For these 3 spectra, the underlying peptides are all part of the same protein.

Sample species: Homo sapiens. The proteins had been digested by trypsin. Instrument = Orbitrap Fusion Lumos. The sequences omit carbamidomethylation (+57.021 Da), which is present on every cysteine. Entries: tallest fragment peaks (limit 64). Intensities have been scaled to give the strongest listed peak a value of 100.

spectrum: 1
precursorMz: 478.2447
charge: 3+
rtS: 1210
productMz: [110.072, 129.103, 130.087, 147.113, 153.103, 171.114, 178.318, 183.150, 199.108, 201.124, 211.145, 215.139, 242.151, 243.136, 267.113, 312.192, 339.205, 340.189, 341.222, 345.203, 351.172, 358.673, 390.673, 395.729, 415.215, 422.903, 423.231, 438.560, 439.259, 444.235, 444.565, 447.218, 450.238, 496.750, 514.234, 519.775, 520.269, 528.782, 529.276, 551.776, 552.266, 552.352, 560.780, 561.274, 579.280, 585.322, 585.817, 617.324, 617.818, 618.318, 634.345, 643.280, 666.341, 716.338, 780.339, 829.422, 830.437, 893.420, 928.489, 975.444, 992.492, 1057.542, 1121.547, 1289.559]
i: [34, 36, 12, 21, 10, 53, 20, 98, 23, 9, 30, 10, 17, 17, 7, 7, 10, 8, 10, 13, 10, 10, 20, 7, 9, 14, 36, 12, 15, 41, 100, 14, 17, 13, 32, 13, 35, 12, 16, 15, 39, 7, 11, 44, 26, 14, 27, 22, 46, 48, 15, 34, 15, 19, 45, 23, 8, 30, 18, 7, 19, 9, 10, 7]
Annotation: 147.113 [y1 +K]; 351.172 [y3 +GM(ox)]; 514.234 [y4 +Y]; 643.280 [y5 +E]; 780.339 [y6 +H]; 390.673 [y6(2+)]; 893.420 [y7 +L]; 447.218 [y7(2+)]; 992.492 [y8 +V]; 496.750 [y8(2+)]; 1121.547 [y9 +Q(deam)]; 561.274 [y9(2+)]; 617.818 [y10(2+) +I]; 666.341 [y11(2+) +P]; 444.565 [y11(3+)]; 199.108 [b2 +TP]; 312.192 [b3 +I]; 395.729 [b7(2+)]; 129.103 [y1-18]; 130.087 [y1-17]; 450.238 [y4-64]; 579.280 [y5-64]; 716.338 [y6-64]; 358.673 [y6-64(2+)]; 829.422 [y7-64]; 415.215 [y7-64(2+)]; 928.489 [y8-64]; 1057.542 [y9-64]; 529.276 [y9-64(2+)]; 552.266 [y9-18(2+)]; 585.817 [y10-64(2+)]; 634.345 [y11-64(2+)]; 423.231 [b4-18]; 171.114 [a2]; 183.150 [int. PI-28]; 211.145 [int. PI]; 215.139 [int. IQ(deam)-28]; 243.136 [int. IQ(deam)]; 267.113 [int. HE]; 340.189 [int. PIQ(deam)]; 439.259 [int. PIQ(deam)V]; 110.072 [imm(H)]; 618.318 [y10(2+) 13C]
Proposed peptide: TPIQ(deam)VLHEYGM(ox)K
Estimated confidence: confident, 98%

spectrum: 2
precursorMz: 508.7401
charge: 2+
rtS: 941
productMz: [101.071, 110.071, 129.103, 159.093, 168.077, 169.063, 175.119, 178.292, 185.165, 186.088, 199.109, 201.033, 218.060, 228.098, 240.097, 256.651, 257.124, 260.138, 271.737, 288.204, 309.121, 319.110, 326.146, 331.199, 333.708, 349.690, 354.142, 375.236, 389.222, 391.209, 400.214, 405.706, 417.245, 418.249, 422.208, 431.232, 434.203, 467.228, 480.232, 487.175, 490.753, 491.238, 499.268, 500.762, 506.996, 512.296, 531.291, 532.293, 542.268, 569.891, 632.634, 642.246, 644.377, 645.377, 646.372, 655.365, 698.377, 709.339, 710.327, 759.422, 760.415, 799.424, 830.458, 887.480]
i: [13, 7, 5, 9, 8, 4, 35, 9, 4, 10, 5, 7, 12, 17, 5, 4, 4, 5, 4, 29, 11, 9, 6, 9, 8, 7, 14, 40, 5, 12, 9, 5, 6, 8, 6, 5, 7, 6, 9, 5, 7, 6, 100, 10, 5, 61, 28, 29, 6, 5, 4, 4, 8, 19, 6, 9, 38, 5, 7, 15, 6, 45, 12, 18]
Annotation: 175.119 [y1 +R]; 288.204 [y2 +L]; 375.236 [y3 +S]; 512.296 [y4 +H]; 256.651 [y4(2+)]; 698.377 [y5 +W]; 349.690 [y5(2+)]; 799.424 [y6 +T]; 400.214 [y6(2+)]; 480.232 [y7(2+) +C]; 218.060 [b2 +GC]; 319.110 [b3 +T]; 642.246 [b5 +WH]; 391.209 [y6-18(2+)]; 487.175 [b4-18]; 110.071 [imm(H)]; 159.093 [imm(W)]
Proposed peptide: GCTWHSLR
Estimated confidence: confident, 99%

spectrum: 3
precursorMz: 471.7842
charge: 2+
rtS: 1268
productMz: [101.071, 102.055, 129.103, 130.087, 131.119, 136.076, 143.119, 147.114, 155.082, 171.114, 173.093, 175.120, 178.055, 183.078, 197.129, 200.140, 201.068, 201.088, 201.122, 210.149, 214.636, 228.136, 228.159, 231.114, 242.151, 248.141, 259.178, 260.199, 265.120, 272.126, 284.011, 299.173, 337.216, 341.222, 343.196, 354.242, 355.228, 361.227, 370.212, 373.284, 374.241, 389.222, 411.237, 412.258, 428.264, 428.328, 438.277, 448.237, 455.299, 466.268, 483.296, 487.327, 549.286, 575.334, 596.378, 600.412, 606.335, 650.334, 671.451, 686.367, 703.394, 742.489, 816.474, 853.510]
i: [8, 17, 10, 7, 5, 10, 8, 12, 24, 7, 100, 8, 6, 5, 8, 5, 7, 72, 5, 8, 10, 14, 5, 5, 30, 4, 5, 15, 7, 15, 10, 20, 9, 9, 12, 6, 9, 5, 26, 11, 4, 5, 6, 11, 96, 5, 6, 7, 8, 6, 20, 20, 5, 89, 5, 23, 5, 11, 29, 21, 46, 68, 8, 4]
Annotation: 147.114 [y1 +K]; 260.199 [y2 +L]; 373.284 [y3 +I]; 487.327 [y4 +N]; 600.412 [y5 +I]; 671.451 [y6 +A]; 742.489 [y7 +A]; 201.088 [b2 +AE]; 272.126 [b3 +A]; 129.103 [y1-18]; 130.087 [y1-17]; 183.078 [b2-18]; 173.093 [a2]; 299.173 [int. AIN]; 341.222 [int. INI]; 370.212 [int. AAIN]; 412.258 [int. AINI]; 102.055 [imm(E)]
Proposed peptide: AEAAINILK
Estimated confidence: confident, 99%

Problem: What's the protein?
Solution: Interferon-inducible double-stranded RNA-dependent protein kinase activator A (PRKRA, O75569).

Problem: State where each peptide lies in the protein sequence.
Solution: TPIQVLHEYGMK (34-45), AEAAINILK (92-100), GCTWHSLR (212-219).

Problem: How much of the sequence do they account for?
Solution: 9% coverage, from 29 of 313 residues.